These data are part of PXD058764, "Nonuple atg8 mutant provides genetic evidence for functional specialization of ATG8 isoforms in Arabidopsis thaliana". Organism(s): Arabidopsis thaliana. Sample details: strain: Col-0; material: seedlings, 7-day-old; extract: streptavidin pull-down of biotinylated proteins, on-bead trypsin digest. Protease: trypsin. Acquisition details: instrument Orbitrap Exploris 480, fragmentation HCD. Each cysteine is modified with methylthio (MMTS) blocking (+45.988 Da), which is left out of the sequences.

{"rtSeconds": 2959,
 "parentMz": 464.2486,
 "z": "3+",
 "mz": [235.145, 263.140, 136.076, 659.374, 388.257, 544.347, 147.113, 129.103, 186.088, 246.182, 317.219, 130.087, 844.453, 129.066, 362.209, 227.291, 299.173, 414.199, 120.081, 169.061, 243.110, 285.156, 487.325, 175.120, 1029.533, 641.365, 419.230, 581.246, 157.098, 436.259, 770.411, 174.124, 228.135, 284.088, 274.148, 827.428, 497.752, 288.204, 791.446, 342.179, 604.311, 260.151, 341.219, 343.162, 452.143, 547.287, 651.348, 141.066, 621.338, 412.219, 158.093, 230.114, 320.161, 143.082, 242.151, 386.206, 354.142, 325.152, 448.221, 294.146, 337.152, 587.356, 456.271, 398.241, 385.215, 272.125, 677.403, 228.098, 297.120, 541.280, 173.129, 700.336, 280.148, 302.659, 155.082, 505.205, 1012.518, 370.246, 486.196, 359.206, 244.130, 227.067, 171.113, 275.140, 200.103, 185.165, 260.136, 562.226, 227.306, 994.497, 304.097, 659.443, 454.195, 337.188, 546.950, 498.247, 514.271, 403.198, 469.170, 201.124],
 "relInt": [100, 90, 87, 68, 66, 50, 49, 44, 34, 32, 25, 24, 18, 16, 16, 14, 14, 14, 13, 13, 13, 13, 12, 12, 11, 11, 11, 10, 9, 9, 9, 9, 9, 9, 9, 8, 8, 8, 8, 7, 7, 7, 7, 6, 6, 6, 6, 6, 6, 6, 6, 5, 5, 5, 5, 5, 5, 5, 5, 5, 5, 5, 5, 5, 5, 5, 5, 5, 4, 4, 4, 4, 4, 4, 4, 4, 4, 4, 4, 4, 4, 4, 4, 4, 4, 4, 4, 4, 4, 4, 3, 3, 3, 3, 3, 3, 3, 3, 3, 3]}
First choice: VYVGQGQDGVAAVK [high, 99%]
Formula: C61H99N17O20 | Explained intensity: 72% | Cleavages seen: 12 of 13
Peak annotations: y1-18 (129.10); y1-17 (130.09); imm Y (136.08); internal-AA (143.08); y1 (147.11); internal-VG (157.10); internal-GQ-28 (158.09); internal-VA (171.11); internal-GQ (186.09); internal-GVA (228.14); a2 (235.15); internal-VAA (242.15); internal-GQG (243.11); y2 (246.18); b2 (263.14); internal-DGV (272.13); internal-VGQ (285.16); internal-GVAA (299.17); y3 (317.22); internal-YVG (320.16); internal-VAAV (341.22); internal-VGQG (342.18); internal-DGVA (343.16); b3 (362.21); y4-18 (370.25); y8-18(2+) (385.22); y4 (388.26); b4 (419.23); internal-YVGQ (448.22); y5 (487.33); y6 (544.35); b5 (547.29); b6 (604.31); y7-18 (641.37); y7 (659.37); y8-17 (770.41); y9-17 (827.43); y9 (844.45); y11-17 (1012.52); y11 (1029.53)